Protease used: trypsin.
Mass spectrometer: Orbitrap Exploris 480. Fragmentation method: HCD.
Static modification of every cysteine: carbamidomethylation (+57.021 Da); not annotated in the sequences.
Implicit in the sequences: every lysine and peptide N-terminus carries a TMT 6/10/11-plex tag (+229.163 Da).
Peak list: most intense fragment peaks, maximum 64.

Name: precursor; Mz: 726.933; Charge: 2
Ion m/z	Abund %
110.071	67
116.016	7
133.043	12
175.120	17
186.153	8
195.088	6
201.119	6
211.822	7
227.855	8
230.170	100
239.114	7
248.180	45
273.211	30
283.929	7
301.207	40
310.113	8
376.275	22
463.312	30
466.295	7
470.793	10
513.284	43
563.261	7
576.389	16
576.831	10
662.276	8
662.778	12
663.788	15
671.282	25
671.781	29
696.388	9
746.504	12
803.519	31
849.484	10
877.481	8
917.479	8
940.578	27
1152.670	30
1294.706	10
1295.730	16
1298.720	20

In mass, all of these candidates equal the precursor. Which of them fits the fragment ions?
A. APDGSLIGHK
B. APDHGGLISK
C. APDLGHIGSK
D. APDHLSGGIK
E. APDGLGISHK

B
Matched b and y ions stand at 7 for A, 12 for B, 8 for C, 8 for D and 7 for E.

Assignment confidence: 0.99
Identified fragments: y1 376.28 | y2 463.31 | y3 576.39 | y5 746.50 | y6 803.52 | y7 940.58 | y7^2 470.79 | y9 1152.67 | y9^2 576.83 | b1 301.21 | b3 513.28 | b7 877.48 | a1 273.21 | a7 849.48 | HG internal 195.09 | DHG internal 310.11 | imm H 110.07 | intact tag 230.17